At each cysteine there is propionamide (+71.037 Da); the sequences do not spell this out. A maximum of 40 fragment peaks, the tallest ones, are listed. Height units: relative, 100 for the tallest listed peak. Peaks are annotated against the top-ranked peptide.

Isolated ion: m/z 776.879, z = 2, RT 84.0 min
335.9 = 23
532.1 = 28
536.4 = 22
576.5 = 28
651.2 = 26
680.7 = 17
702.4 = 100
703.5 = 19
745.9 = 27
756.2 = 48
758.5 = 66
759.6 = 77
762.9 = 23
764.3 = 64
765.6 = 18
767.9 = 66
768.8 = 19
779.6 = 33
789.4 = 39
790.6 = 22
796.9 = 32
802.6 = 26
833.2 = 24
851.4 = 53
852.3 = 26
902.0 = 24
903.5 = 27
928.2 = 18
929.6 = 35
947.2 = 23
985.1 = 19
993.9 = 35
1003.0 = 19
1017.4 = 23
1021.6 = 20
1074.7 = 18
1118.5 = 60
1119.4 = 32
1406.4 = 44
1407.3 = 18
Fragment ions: y5 (532.1); y7 +GL (702.4); y8 +S (789.4); y10 +DL (1017.4); y11 +T (1118.5); b3 +GYD (335.9); b5 +VT (536.4); b6 +D (651.2); b7 +L (764.3); b8 +S (851.4); b10 +GL (1021.6); b14 (1406.4); b8-H2O (833.2); prec-H2O++ (767.9); y7 13C (703.5); b8 13C (852.3); y11 13C (1119.4); b14 13C (1407.3)
Interpretation: GYDVTDLSGLDNGVK
Conf.: 99%
Elemental formula: C66H105N17O26
Bonds covered: 8 of 14
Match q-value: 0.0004
Precursor neutral mass: 1551.743 Da
Order not shown by the fragments: G1-D3, G9-L10, D11-V14

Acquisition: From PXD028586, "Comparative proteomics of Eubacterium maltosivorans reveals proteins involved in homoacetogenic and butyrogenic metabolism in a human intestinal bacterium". Species sampled: Eubacterium maltosivorans. Eubacterium maltosivorans, a human intestinal acetogen, was grown on lactate plus acetate, on H2/CO2, or on glucose to find proteins involved in lactate use and in the Wood-Ljungdahl pathway. Cell proteomes from each growth condition (three biological replicates each) were compared. The sample: material: cells; time: late exponential phase. Proteins were digested with trypsin. The mass spectrometer used was LTQ Orbitrap, with CID as the fragmentation method. Fragment masses are of low resolution, good to about 0.5 m/z.